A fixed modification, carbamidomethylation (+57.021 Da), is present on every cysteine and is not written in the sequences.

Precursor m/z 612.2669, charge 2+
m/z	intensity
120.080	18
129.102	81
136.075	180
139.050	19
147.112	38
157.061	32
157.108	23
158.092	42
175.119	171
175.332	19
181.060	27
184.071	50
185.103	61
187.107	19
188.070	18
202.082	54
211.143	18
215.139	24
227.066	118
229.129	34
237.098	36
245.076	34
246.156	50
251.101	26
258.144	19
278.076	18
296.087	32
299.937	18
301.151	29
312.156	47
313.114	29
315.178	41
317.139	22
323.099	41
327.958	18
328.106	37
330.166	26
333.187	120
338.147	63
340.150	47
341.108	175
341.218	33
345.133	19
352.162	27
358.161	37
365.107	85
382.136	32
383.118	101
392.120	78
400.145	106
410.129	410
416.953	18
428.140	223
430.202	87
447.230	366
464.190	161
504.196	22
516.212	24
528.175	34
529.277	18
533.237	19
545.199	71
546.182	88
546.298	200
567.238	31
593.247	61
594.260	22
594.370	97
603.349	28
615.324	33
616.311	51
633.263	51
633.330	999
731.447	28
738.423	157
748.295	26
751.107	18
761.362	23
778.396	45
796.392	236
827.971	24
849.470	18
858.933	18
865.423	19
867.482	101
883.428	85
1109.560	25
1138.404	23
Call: (pyro)-QDNSYSVNSAR - 0.99
Modified residues: cyclisation to pyroglutamate on the N-terminus; Molecular formula: C49H74N16O21; Calculated monoisotopic mass: 1222.5214 Da; Bonds covered: 9 of 10; Protein match: Sucrase-isomaltase, intestinal (SI, P14410)
What each peak is: 136.075: immonium Y, 157.108: y1-H2O, 158.092: y1-NH3, 175.119: y1, 184.071: internal-NS-H2O, 187.107: internal-SV, 202.082: internal-NS, 227.066: b2, 229.129: y2-NH3, 246.156: y2, 251.101: internal-SY, 301.151: internal-SVN, 313.114: a3, 315.178: y3-H2O, 323.099: b3-H2O, 333.187: y3, 341.108: b3, 400.145: a4, 410.129: b4-H2O, 428.140: b4, 430.202: y4-NH3, 447.230: y4, 546.298: y5, 615.324: y6-H2O, 633.330: y6, 796.392: y7, 883.428: y8

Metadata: The sample was taken from Homo sapiens. The sample: clinical group: histologically normal; time: fetal; material: gut; extract: basic reversed-phase peptide fractionation; method: basic reversed-phase fractionation, LTQ Orbitrap Elite; fraction: 09. enzyme=trypsin. Fragmentation method: HCD.